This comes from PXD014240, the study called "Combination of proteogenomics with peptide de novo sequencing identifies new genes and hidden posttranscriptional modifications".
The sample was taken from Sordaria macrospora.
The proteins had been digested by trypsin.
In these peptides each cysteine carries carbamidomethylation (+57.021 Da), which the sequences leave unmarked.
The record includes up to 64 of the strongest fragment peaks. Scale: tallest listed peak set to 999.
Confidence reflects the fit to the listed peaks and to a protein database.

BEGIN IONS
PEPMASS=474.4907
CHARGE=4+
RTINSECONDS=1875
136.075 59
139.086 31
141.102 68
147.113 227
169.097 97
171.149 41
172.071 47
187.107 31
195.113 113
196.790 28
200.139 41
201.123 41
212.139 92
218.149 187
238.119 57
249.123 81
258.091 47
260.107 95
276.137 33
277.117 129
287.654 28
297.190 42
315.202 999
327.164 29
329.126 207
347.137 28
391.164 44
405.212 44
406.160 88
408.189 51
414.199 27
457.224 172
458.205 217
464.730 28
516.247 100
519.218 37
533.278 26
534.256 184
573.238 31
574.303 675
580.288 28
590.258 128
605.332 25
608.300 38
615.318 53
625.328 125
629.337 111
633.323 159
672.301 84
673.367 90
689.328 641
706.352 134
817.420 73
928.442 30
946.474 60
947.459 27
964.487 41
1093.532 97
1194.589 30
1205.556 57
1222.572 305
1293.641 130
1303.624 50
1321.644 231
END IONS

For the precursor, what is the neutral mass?
It comes to 1893.934 Da, via (m/z − 1.00728) × 4.

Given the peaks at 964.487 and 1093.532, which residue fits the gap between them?
Gap: 129.045 | Match: glutamate (E) | Residue mass: 129.043

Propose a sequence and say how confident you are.
KM[Oxidation]DQAVKFEEVVCPAK (confidence 0.99)

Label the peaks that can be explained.
y_1 147.113, y_2 218.149, y_3 315.202, y_4²⁺ 238.119, y_5 574.303, y_5²⁺ 287.654, y_6 673.367, b_2 276.137, b_3 391.164, b_4 519.218, b_5 590.258, b_6 689.328, b_7 817.420, b_8 964.487, b_9 1093.532, b_10 1222.572, b_11 1321.644, y_2-H2O 200.139, y_2-NH3 201.123, y_3-H2O 297.190, y_4-NH3 458.205, y_8-H2O²⁺ 457.224, b_2-CH4SO 212.139, b_3-CH4SO 327.164, b_5-NH3 573.238, b_6-CH4SO 625.328, b_6-NH3 672.301, b_8-H2O 946.474, b_8-NH3 947.459, b_10-NH3 1205.556, b_11-H2O 1303.624, a_11 1293.641, PA-CO internal 141.102, PA internal 169.097, FE-CO internal 249.123, CP internal 258.091, VC internal 260.107, FE internal 277.117, CPA internal 329.126, KFE internal 405.212, FEE internal 406.160, DQAV internal 414.199, KFEE internal 534.256

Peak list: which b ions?
b2, b3, b4, b5, b6, b7, b8, b9, b10 and b11.

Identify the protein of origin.
Uridylate kinase (SMACR_00632, A0A8S8ZXP7), residues 231 to 246.